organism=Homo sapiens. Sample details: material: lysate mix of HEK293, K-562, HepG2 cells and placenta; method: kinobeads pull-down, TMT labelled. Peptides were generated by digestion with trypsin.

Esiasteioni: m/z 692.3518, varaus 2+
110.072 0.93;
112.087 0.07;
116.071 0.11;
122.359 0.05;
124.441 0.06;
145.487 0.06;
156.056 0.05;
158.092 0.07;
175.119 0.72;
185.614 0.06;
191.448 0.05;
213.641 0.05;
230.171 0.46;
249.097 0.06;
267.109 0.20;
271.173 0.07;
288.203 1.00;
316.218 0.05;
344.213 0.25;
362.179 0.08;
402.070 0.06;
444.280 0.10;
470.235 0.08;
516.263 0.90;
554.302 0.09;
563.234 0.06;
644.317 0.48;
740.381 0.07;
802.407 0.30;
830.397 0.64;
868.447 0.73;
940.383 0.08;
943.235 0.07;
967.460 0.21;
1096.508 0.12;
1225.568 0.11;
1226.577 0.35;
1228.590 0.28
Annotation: y1 +R 175.119, y2 +I 288.203, y4 +HE 554.302, y5 +W 740.381, y6 +Q 868.447, b1 +(tmt)-N 344.213, b3 +GD 516.263, b4 +Q 644.317, b5 +W 830.397, b6 +H 967.460, b7 +E 1096.508, y1-NH3 158.092, y2-NH3 271.173, y5-NH3 2+ 362.179, a1 316.218, a5 802.407, internal HE-H2O 249.097, internal HE 267.109, Imm-H 110.072, Imm-R-NH3 112.087, whole tag 230.171
Best match: (tmt)-NGDQWHEIR (99%)
Molecular formula: C57[13C]4H91N18[15N]O18
Theoretical neutral mass: 1382.6894 Da
Cleavages seen: 7 of 8
From protein: Wee1-like protein kinase (WEE1, P30291)
Protein positions: 519-527
Neutral mass: 1382.689 Da